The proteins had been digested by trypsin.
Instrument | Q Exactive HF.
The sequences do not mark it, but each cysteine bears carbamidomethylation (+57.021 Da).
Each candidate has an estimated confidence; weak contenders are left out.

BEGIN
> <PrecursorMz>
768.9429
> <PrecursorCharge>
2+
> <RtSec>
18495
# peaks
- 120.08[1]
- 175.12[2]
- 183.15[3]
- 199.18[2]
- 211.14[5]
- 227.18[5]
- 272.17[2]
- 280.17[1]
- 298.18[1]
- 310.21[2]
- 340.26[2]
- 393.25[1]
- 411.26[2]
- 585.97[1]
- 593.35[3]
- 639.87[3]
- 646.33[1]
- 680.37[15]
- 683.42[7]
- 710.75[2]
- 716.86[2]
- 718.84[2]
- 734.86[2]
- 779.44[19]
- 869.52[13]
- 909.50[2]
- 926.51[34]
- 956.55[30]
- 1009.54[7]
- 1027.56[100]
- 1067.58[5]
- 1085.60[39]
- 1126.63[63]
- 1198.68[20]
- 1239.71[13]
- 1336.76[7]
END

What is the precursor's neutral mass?
The calculation (m/z − 1.00728) × 2 returns 1535.871 Da.

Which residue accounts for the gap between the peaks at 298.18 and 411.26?
Peak-to-peak difference 113.08; matches leucine or isoleucine (L/I), residue mass 113.08.

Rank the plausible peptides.
LSPLVTFVSFSALR
Confidence: 99%

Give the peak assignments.
1027.56 is y9+, 1126.63 is y10+, 926.51 is y8+, 779.44 is y7+, 680.37 is y6+, 1239.71 is y11+, 1009.54 is y9-H2O+, 1336.76 is y12+, 211.14 is int. PL, 183.15 is int. PL-CO, 593.35 is y5+, 411.26 is b4+, 310.21 is int. PLV, 175.12 is y1+, 120.08 is imm(F), 298.18 is b3+, 280.17 is b3-H2O+, 393.25 is b4-H2O+
Probable co-eluting peptide: LLLLESVSGLLQPR (2+), giving 227.18 is b2+, 272.17 is y2+, 340.26 is b3+, 683.42 is y6+, 869.52 is y8+, 956.55 is y9+, 1085.60 is y10+, 1198.68 is y11+